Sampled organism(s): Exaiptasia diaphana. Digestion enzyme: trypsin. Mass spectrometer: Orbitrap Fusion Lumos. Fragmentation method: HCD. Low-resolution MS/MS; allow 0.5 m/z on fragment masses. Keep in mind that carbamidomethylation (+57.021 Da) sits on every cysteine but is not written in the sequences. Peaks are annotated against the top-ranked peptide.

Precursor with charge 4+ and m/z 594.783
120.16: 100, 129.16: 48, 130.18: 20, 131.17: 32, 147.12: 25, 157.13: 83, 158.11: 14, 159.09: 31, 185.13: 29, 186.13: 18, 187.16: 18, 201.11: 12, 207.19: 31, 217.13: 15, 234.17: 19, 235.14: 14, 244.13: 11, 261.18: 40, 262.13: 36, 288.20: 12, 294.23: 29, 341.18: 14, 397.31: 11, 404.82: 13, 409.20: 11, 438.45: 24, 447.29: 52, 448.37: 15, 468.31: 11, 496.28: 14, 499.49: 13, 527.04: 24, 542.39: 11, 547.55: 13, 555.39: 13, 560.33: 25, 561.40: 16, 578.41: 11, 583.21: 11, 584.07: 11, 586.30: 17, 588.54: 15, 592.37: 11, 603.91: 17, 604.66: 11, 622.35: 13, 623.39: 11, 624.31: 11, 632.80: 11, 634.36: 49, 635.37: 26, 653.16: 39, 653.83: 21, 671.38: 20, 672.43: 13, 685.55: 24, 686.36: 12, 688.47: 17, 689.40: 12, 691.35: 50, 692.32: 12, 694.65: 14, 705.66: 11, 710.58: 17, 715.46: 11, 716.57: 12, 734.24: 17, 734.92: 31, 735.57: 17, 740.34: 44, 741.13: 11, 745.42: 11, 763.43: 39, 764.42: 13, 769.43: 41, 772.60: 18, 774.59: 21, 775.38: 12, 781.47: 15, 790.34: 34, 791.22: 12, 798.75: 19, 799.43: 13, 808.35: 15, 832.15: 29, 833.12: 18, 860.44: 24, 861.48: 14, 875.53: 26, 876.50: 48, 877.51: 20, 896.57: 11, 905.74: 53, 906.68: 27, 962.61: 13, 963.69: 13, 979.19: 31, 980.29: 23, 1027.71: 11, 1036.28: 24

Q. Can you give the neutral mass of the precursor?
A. Applying (m/z − 1.00728) × 4 yields 2375.103 Da.

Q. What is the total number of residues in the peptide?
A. The peptide has 20 residues.

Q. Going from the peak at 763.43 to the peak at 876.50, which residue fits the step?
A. Delta = 113.07; match: leucine or isoleucine (L/I) (residue mass 113.08).

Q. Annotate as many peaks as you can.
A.
147.12 y1+
294.23 y2+
634.36 y5+
763.43 y6+
876.50 y7+
588.54 y10++
710.58 y12++
774.59 y13++
832.15 y14++
905.74 y15++
979.19 y16++
1036.28 y17++
691.35 y17+++
740.34 y18+++
769.43 y19+++
159.09 b2+
129.16 y1-H2O+
745.42 y6-H2O+
288.20 b3-H2O+
131.17 a2+
653.16 y11++ or y16+++
120.16 immonium F
635.37 y5+ isotope
764.42 y6+ isotope
877.51 y7+ isotope

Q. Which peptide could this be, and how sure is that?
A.
  ASFNFFDKDENGKLEPNEFK (almost certain)

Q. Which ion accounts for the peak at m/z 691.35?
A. It is y17+++ at m/z 691.35: the last 17 residues (NFFDKDENGKLEPNEFK), charge 3+.

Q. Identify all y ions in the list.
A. y1, y2, y5, y6, y7, y10, y12, y13, y14, y15, y16, y17, y18 and y19.

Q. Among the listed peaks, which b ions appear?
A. b2.